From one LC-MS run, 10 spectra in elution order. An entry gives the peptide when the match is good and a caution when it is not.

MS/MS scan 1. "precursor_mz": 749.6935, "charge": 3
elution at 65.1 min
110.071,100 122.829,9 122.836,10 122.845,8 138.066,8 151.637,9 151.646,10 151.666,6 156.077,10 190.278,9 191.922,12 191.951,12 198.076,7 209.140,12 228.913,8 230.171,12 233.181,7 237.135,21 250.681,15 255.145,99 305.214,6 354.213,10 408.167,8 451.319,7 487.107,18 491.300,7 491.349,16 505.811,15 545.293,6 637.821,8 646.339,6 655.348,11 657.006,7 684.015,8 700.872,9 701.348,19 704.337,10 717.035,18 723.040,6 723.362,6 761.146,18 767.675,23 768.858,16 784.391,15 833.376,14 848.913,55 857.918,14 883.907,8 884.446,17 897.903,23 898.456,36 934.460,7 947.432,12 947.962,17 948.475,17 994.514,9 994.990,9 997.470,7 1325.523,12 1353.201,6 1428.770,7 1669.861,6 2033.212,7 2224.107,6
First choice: [TMTpro]-SAK[TMTpro]DS[Phospho]DDEEEVVHV
Reliability: high, 95%
Peak assignments: 255.145 (y2+); 354.213 (y3+); 505.811 (b4++); 704.337 (b7++); 768.858 (b8++); 833.376 (b9++); 897.903 (b10++); 947.432 (b11++); 237.135 (y2-H2O+); 637.821 (b6-H2O++); 655.348 (b7-H3PO4++); 784.391 (b9-H3PO4++); 848.913 (b10-H3PO4++); 898.456 (b11-H3PO4++); 717.035 (precursor-H3PO4+++); 110.071 (imm(H)); 305.214 (whole tag)

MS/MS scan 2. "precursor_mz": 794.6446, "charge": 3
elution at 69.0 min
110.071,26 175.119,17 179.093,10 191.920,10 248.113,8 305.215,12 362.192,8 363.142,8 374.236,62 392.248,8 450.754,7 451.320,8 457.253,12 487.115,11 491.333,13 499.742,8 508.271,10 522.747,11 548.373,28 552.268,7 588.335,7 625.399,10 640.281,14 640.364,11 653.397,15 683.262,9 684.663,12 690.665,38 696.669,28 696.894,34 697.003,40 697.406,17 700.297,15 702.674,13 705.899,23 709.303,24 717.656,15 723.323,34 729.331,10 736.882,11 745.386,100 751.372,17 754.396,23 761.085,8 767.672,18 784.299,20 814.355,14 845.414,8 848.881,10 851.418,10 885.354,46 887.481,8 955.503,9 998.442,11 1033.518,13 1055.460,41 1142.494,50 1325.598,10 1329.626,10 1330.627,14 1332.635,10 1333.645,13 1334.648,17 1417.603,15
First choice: [TMTpro]-S[Phospho]PS[Phospho]LSS[Phospho]HSGLTTTC[Carbamidomethyl]C[Carbamidomethyl]SR
Reliability: very low, 35%
Lower-ranked matches: [TMTpro]-S[Phospho]PSLS[Phospho]S[Phospho]HSGLTTTC[Carbamidomethyl]C[Carbamidomethyl]SR [very low, 30%]; [TMTpro]-S[Phospho]PS[Phospho]LS[Phospho]SHSGLTTTC[Carbamidomethyl]C[Carbamidomethyl]SR [very low, 25%]
Peak assignments for the first candidate: 175.119 (y1+); 683.262 (y5+); 885.354 (y7+); 998.442 (y8+); 1055.460 (y9+); 1142.494 (y10+); 640.281 (y11++); 751.372 (b4-H3PO4+); 700.297 (b10-H3PO4++); 110.071 (imm(H)); 305.215 (whole tag)

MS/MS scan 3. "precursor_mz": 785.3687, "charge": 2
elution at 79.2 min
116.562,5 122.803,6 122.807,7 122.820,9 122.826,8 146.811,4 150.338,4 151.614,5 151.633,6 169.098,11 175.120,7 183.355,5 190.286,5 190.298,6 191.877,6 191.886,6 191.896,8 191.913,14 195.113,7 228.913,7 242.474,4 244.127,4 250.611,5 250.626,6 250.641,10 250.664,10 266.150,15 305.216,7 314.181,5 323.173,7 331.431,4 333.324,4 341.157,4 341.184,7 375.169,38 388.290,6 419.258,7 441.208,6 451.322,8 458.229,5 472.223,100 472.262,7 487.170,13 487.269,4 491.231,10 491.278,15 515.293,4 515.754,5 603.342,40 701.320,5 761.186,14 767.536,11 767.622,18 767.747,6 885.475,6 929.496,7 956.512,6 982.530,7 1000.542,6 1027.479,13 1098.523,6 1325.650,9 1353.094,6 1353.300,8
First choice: [TMTpro]-NTT[Phospho]PTGAAPPAGM
Reliability: low, 55%
Lower-ranked matches: [TMTpro]-NT[Phospho]TPTGAAPPAGM [very low, 15%]
Peak assignments for the first candidate: 375.169 (y4+); 472.223 (y5+); 419.258 (b1+); 701.320 (b3+); 1027.479 (b7+); 1098.523 (b8+); 603.342 (b3-H3PO4+); 929.496 (b7-H3PO4+); 1000.542 (b8-H3PO4+); 266.150 (internal APP); 323.173 (internal PPAG); 305.216 (whole tag)

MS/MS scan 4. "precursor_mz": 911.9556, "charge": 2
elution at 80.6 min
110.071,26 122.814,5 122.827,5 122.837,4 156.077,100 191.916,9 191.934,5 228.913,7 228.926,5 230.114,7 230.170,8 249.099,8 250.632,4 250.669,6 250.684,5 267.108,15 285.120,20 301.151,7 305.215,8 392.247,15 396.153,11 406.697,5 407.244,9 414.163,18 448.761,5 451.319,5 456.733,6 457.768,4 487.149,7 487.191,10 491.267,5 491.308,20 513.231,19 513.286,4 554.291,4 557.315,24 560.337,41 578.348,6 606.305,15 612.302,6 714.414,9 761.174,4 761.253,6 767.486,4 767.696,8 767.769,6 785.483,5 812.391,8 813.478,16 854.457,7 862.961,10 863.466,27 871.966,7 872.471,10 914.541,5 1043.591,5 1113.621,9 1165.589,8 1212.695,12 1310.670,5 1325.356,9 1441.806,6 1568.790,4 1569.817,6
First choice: [TMTpro]-SVS[Phospho]PGVTQAVVEEH
Reliability: very high, 99%
Peak assignments: 156.077 (y1+); 285.120 (y2+); 414.163 (y3+); 513.231 (y4+); 612.302 (y5+); 1165.589 (y11+); 392.247 (b1+); 812.391 (b5+); 1310.670 (b10+); 267.108 (y2-H2O+); 396.153 (y3-H2O+); 560.337 (b3-H3PO4+); 714.414 (b5-H3PO4+); 813.478 (b6-H3PO4+); 1113.621 (b9-H3PO4+); 1212.695 (b10-H3PO4+); 862.961 (precursor-H3PO4++); 230.114 (internal TQ); 301.151 (internal TQA); 554.291 (internal PGVTQA); 110.071 (imm(H)); 305.215 (whole tag)

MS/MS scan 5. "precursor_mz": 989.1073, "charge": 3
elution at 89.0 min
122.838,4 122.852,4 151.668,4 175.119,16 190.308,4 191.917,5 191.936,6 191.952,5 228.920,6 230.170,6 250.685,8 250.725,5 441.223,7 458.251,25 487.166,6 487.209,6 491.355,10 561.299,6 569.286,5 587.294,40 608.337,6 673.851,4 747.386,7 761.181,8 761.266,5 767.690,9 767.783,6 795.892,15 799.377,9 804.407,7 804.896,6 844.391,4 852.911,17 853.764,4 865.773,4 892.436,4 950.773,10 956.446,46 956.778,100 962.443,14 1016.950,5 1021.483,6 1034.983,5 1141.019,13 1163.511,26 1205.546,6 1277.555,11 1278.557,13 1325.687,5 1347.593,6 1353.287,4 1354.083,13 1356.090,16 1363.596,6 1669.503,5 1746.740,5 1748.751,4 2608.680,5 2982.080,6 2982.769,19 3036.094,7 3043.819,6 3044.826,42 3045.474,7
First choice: [TMTpro]-S[Phospho]FSVEREPQEN[Deamidated]NSNYPDEPWR
Reliability: moderate, 65%
Lower-ranked matches: [TMTpro]-S[Phospho]FSVEREPQENN[Deamidated]SNYPDEPWR [very low, 20%]
Peak assignments for the first candidate: 175.119 (y1+); 458.251 (y3+); 587.294 (y4+); 799.377 (y6+); 962.443 (y7+); 1163.511 (y9+); 1277.555 (y10+); 1746.740 (y14+); 441.223 (y3-NH3+); 569.286 (y4-H2O+); 608.337 (b3-H3PO4+); 561.299 (b7-H3PO4++); 673.851 (b9-H3PO4++); 795.892 (b11-H3PO4++); 852.911 (b12-H3PO4++); 1034.983 (b15-H3PO4++); 1141.019 (b17-H3PO4++); 1205.546 (b18-H3PO4++); 956.446 (precursor-H3PO4+++); 956.778 (precursor-H3PO4+++ iso1); 1278.557 (y10+ iso1)

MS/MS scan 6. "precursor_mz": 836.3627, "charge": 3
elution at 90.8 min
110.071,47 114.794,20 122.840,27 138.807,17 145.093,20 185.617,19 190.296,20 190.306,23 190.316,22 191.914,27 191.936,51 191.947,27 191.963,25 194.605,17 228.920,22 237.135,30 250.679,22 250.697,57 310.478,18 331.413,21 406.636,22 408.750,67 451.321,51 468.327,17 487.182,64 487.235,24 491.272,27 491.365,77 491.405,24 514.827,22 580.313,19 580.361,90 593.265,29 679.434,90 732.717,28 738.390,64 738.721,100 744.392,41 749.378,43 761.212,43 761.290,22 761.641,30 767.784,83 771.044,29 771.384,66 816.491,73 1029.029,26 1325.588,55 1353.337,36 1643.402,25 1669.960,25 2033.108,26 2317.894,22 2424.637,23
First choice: [TMTpro]-SENNS[Phospho]S[Phospho]NS[Phospho]DIVHVEK[TMTpro]
Reliability: high, 85%
Peak assignments: 451.321 (y1+); 580.361 (y2+); 679.434 (y3+); 816.491 (y4+); 408.750 (y4++); 514.827 (y6++); 749.378 (b4+); 110.071 (imm(H))

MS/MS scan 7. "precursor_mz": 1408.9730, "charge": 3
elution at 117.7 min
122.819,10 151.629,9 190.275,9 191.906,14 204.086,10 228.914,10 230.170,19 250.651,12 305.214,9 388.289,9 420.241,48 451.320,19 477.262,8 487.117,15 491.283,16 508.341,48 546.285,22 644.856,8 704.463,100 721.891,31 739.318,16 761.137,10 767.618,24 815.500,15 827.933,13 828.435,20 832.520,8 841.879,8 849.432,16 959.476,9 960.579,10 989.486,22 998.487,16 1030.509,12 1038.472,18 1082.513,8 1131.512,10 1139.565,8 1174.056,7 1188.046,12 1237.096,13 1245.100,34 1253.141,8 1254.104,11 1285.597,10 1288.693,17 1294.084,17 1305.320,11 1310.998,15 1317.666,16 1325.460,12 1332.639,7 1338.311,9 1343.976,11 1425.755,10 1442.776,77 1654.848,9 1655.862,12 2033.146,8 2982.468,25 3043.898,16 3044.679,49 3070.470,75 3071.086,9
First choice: [TMTpro]-DGS[Phospho]GENLAAS[Phospho]QERLPS[Phospho]DGELPDPGPC[Carbamidomethyl]AQQPVGK[TMTpro]
Reliability: high, 85%
Peak assignments: 451.320 (y1+); 508.341 (y2+); 704.463 (y4+); 832.520 (y5+); 960.579 (y6+); 1288.693 (y9+); 644.856 (y9++); 1442.776 (y11+); 721.891 (y11++); 1654.848 (y13+); 827.933 (y13++); 420.241 (b1+); 477.262 (b2+); 815.500 (y5-NH3+); 1425.755 (y11-NH3+); 3070.470 (y26-H3PO4+); 546.285 (b3-H3PO4+); 959.476 (b7-H3PO4+); 1030.509 (b8-H3PO4+); 305.214 (whole tag); 828.435 (y13++ iso1); 1655.862 (y13+ iso1)

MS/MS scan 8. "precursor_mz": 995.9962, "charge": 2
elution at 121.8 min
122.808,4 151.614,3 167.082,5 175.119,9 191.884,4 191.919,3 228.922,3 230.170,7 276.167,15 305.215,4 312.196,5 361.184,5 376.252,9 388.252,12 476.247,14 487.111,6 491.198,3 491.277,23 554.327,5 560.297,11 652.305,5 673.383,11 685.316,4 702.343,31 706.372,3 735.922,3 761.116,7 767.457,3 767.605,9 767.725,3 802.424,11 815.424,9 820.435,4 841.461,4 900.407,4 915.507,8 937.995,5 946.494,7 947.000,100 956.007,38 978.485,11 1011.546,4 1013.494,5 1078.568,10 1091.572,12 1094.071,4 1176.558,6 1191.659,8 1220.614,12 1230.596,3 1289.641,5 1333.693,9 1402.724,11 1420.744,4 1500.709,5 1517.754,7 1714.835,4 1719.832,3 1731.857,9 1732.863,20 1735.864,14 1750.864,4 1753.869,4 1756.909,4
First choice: [TMTpro]-ADS[Phospho]IEIYIPEAQTR as its M+1 isotope
Reliability: low, 45%
Lower-ranked matches: [TMTpro]-ADSIEIY[Phospho]IPEAQ[Deamidated]TR [very low, 35%]
Peak assignments for the first candidate: 175.119 (y1+); 276.167 (y2+); 376.252 (b1+); 491.277 (b2+); 900.407 (b5+); 1013.494 (b6+); 1176.558 (b7+); 1289.641 (b8+); 1714.835 (b12+); 560.297 (b3-H3PO4+); 673.383 (b4-H3PO4+); 802.424 (b5-H3PO4+); 915.507 (b6-H3PO4+); 1078.568 (b7-H3PO4+); 1191.659 (b8-H3PO4+); 305.215 (whole tag)

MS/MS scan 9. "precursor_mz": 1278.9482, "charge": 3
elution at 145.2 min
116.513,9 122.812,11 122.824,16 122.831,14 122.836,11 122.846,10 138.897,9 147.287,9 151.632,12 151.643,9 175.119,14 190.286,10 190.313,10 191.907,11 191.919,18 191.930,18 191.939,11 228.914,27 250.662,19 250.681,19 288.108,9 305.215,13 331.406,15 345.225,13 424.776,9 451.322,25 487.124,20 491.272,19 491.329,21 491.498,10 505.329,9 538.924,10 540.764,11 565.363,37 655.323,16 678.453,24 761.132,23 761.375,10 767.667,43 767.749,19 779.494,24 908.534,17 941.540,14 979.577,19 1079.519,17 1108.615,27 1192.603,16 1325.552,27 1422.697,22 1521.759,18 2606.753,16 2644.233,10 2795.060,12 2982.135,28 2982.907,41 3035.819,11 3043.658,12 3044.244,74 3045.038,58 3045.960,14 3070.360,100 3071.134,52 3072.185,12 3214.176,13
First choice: [TMTpro]-TVDETDNLTEVSS[Phospho]GEQLDAS[Phospho]GLEAETLNK[TMTpro] as its M+1 isotope
Reliability: low, 50%
Lower-ranked matches: [TMTpro]-TVDETDNLTEVS[Phospho]SGEQLDAS[Phospho]GLEAETLNK[TMTpro] as its M+1 isotope [very low, 20%]; [TMTpro]-TVDETDNLTEVS[Phospho]S[Phospho]GEQLDASGLEAETLNK[TMTpro] as its M+1 isotope [very low, 20%]
Peak assignments for the first candidate: 451.322 (y1+); 565.363 (y2+); 678.453 (y3+); 779.494 (y4+); 908.534 (y5+); 979.577 (y6+); 1108.615 (y7+); 505.329 (b2+); 1079.519 (b7+); 1192.603 (b8+); 1422.697 (b10+); 1521.759 (b11+); 305.215 (whole tag)

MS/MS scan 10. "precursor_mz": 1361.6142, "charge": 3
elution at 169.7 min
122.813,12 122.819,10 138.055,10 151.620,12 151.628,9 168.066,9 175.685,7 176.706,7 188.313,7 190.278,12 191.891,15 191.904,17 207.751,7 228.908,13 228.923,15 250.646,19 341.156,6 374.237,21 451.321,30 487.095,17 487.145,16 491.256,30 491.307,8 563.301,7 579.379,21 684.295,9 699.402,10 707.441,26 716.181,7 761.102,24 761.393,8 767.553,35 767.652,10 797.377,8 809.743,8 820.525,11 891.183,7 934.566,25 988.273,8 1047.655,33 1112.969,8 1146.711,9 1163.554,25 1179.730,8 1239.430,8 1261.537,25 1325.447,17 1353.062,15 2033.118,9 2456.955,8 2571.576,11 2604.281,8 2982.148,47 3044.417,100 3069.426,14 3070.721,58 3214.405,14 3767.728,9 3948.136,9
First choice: [TMTpro]-S[Phospho]PDLGEYDPLTQADS[Phospho]DES[Phospho]EDDLVLNLQQK[TMTpro]
Reliability: very low, 35%
Lower-ranked matches: [TMTpro]-S[Phospho]PDLGEYDPLT[Phospho]QADS[Phospho]DESEDDLVLNLQQK[TMTpro] [very low, 30%]; [TMTpro]-S[Phospho]PDLGEYDPLT[Phospho]QADSDES[Phospho]EDDLVLNLQQK[TMTpro] [very low, 25%]
Peak assignments for the first candidate: 451.321 (y1+); 579.379 (y2+); 707.441 (y3+); 820.525 (y4+); 934.566 (y5+); 1047.655 (y6+); 1146.711 (y7+); 684.295 (b3+); 797.377 (b4+); 1261.537 (b8+); 699.402 (b4-H3PO4+); 1163.554 (b8-H3PO4+)

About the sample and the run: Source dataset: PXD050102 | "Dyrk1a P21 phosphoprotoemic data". Origin (species): Mus musculus. Recorded for this sample: material: whole brain; time: postnatal day 21; extract: phosphopeptide immunoaffinity enrichment. The proteins had been digested by trypsin. Instrument: Orbitrap Fusion, HCD.